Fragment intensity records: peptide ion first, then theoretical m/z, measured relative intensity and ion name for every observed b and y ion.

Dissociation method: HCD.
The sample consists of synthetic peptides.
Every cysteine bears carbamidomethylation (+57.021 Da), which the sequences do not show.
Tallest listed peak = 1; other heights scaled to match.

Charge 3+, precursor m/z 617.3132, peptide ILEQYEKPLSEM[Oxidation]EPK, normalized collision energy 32
- [1494.714]=0.02 y12
- [1366.656]=0.08 y11
- [1203.593]=0.10 y10
- [1074.550]=0.17 y9
- [946.455]=1.00 y8
- [904.477]=0.01 b7
- [868.924]=0.61 y14²⁺
- [849.402]=0.09 y7
- [812.382]=0.93 y13²⁺
- [803.887]=0.31 b13²⁺
- [776.383]=0.03 b6
- [747.861]=0.28 y12²⁺
- [739.366]=0.37 b12²⁺
- [736.318]=0.25 y6
- [683.832]=0.36 y11²⁺
- [649.286]=0.06 y5
- [647.340]=0.02 b5
- [602.300]=0.08 y10²⁺
- [537.779]=0.20 y9²⁺
- [520.244]=0.11 y4
- [484.277]=0.02 b4
- [473.731]=0.16 y8²⁺
- [373.208]=0.03 y3
- [368.663]=0.01 y6²⁺
- [356.218]=0.09 b3
- [244.166]=0.74 y2
- [227.175]=0.70 b2
- [147.113]=0.08 y1

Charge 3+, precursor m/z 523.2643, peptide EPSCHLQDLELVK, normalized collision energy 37
- [1094.620]=0.08 y9
- [1080.478]=0.08 b9
- [967.394]=0.03 b8
- [957.562]=0.42 y8
- [844.477]=0.35 y7
- [719.872]=0.03 y12²⁺
- [716.419]=0.63 y6
- [671.345]=0.28 y11²⁺
- [627.829]=0.15 y10²⁺
- [601.392]=0.47 y5
- [547.814]=0.55 y9²⁺
- [540.743]=0.08 b9²⁺
- [488.308]=0.53 y4
- [359.265]=0.48 y3
- [246.181]=0.75 y2
- [227.103]=0.02 b2
- [147.113]=1.00 y1

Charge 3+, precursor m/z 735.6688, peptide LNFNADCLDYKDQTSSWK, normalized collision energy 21
- [1046.458]=0.21 y17²⁺
- [989.436]=1.00 y16²⁺
- [915.902]=0.44 y15²⁺
- [858.880]=0.33 y14²⁺
- [851.389]=0.04 y7
- [823.362]=0.27 y13²⁺
- [765.848]=0.10 y12²⁺
- [685.833]=0.04 y11²⁺
- [629.291]=0.04 y10²⁺
- [571.777]=0.10 y9²⁺
- [560.283]=0.02 b5
- [490.246]=0.04 y8²⁺
- [489.246]=0.04 b4
- [375.203]=0.10 b3
- [228.134]=0.56 b2

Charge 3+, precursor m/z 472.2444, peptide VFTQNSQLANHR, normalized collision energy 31
- [1067.534]=0.07 y9
- [939.476]=0.78 y8
- [825.433]=0.40 y7
- [738.401]=0.29 y6
- [677.325]=0.01 b6
- [658.329]=0.26 y11²⁺
- [610.342]=0.78 y5
- [590.293]=0.09 b5
- [584.794]=0.65 y10²⁺
- [534.271]=0.14 y9²⁺
- [497.258]=1.00 y4
- [476.250]=0.01 b4
- [470.241]=0.20 y8²⁺
- [426.221]=0.46 y3
- [369.704]=0.01 y6²⁺
- [348.192]=0.01 b3
- [312.178]=0.20 y2
- [305.675]=0.05 y5²⁺
- [247.144]=0.29 b2
- [175.119]=0.30 y1

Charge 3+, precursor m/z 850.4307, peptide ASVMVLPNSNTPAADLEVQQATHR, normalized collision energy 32
- [1851.894]=0.01 y17
- [1737.851]=0.03 y16
- [1650.819]=0.04 y15
- [1536.776]=0.08 y14
- [1435.729]=0.79 y13
- [1338.676]=0.07 y12
- [1267.639]=0.14 y11
- [1196.602]=0.19 y10
- [1146.574]=0.01 y21²⁺
- [1081.575]=0.23 y9
- [1081.053]=0.02 y20²⁺
- [1031.519]=0.27 y19²⁺
- [974.977]=1.00 y18²⁺
- [968.491]=0.15 y8
- [926.451]=0.06 y17²⁺
- [869.429]=0.11 y16²⁺
- [839.448]=0.21 y7
- [825.913]=0.04 y15²⁺
- [768.892]=0.07 y14²⁺
- [740.380]=0.23 y6
- [718.368]=0.24 y13²⁺
- [634.323]=0.02 y11²⁺
- [612.321]=0.15 y5
- [601.338]=0.04 b6
- [488.254]=0.29 b5
- [484.263]=0.26 y4
- [420.228]=0.01 y7²⁺
- [413.226]=0.15 y3
- [389.185]=0.48 b4
- [312.178]=0.13 y2
- [258.145]=0.49 b3
- [175.119]=0.18 y1
- [159.076]=0.04 b2

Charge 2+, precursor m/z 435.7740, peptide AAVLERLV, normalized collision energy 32
- [799.504]=0.10 y7
- [728.466]=0.42 y6
- [640.378]=0.03 b6
- [629.398]=1.00 y5
- [516.314]=0.48 y4
- [387.271]=0.09 y3
- [315.203]=0.03 y5²⁺
- [242.150]=0.11 b3
- [231.170]=0.01 y2
- [143.081]=0.20 b2
- [118.086]=0.01 y1

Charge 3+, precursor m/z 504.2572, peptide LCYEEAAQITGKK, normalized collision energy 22
- [965.403]=0.02 b8
- [945.536]=0.01 y9
- [837.345]=0.02 b7
- [816.494]=0.01 y8
- [766.308]=0.04 b6
- [745.457]=0.02 y7
- [699.340]=0.41 y12²⁺
- [695.271]=0.02 b5
- [674.420]=0.04 y6
- [619.325]=1.00 y11²⁺
- [566.228]=0.01 b4
- [546.361]=0.07 y5
- [537.793]=0.08 y10²⁺
- [473.272]=0.03 y9²⁺
- [437.185]=0.01 b3
- [433.277]=0.07 y4
- [408.751]=0.03 y8²⁺
- [373.232]=0.02 y7²⁺
- [337.713]=0.02 y6²⁺
- [332.229]=0.02 y3
- [274.122]=0.25 b2
- [273.684]=0.01 y5²⁺
- [147.113]=0.02 y1

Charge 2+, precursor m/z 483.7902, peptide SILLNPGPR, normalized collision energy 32
- [766.457]=1.00 y7
- [653.373]=0.58 y6
- [540.289]=0.52 y5
- [426.246]=0.54 y4
- [329.193]=0.03 y3
- [314.207]=0.21 b3
- [272.172]=0.02 y2
- [270.648]=0.02 y5²⁺
- [213.627]=0.02 y4²⁺
- [201.123]=0.49 b2

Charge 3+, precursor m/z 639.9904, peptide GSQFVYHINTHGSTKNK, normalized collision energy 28
- [1147.553]=0.02 b10
- [1099.585]=0.06 y10
- [986.501]=0.08 y9
- [932.462]=0.04 b8
- [887.455]=0.16 y15²⁺
- [886.429]=0.05 b16²⁺
- [872.458]=0.02 y8
- [829.408]=0.06 b15²⁺
- [823.426]=1.00 y14²⁺
- [819.378]=0.05 b7
- [771.411]=0.07 y7
- [749.892]=0.72 y13²⁺
- [700.357]=0.91 y12²⁺
- [682.320]=0.02 b6
- [642.810]=0.06 b11²⁺
- [618.826]=0.38 y11²⁺
- [550.296]=0.10 y10²⁺
- [519.256]=0.12 b5
- [493.754]=0.07 y9²⁺
- [436.733]=0.05 y8²⁺
- [420.188]=0.19 b4
- [389.251]=0.01 y3
- [386.209]=0.05 y7²⁺
- [273.119]=0.19 b3
- [261.156]=0.11 y2
- [147.113]=0.07 y1
- [145.061]=0.08 b2

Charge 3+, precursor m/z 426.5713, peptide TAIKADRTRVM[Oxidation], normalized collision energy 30
- [588.830]=0.31 y10²⁺
- [556.830]=0.16 b10²⁺
- [553.311]=1.00 y9²⁺
- [496.769]=0.77 y8²⁺
- [432.721]=0.18 y7²⁺
- [397.203]=0.01 y6²⁺
- [339.689]=0.10 y5²⁺
- [173.092]=0.25 b2
- [166.053]=0.02 y1

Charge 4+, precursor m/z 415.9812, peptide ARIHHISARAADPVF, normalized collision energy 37
- [728.431]=0.04 b6
- [698.881]=0.04 b13²⁺
- [650.355]=1.00 b12²⁺
- [615.347]=0.27 b5
- [592.842]=0.05 b11²⁺
- [557.323]=0.04 b10²⁺
- [521.805]=0.07 b9²⁺
- [478.288]=0.71 b4
- [443.754]=0.03 b8²⁺
- [433.906]=0.30 b12³⁺
- [408.235]=0.04 b7²⁺
- [395.564]=0.03 b11³⁺
- [388.208]=0.02 y7²⁺
- [364.719]=0.06 b6²⁺
- [348.205]=0.01 b9³⁺
- [341.230]=0.03 b3
- [308.177]=0.31 b5²⁺
- [239.648]=0.02 b4²⁺
- [228.146]=0.09 b2
- [166.086]=0.84 y1

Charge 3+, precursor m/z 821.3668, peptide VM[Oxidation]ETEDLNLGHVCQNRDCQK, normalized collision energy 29
- [1401.611]=0.04 y11
- [1207.531]=0.06 y9
- [1182.012]=0.08 y19²⁺
- [1108.495]=1.00 y18²⁺
- [1061.482]=0.04 b9
- [1043.973]=0.58 y17²⁺
- [993.449]=0.24 y16²⁺
- [928.928]=0.24 y15²⁺
- [871.415]=0.22 y14²⁺
- [814.873]=0.18 y13²⁺
- [757.851]=0.10 y12²⁺
- [701.309]=0.10 y11²⁺
- [672.798]=0.04 y10²⁺
- [435.202]=0.04 y3
- [376.154]=0.14 b3
- [247.111]=0.28 b2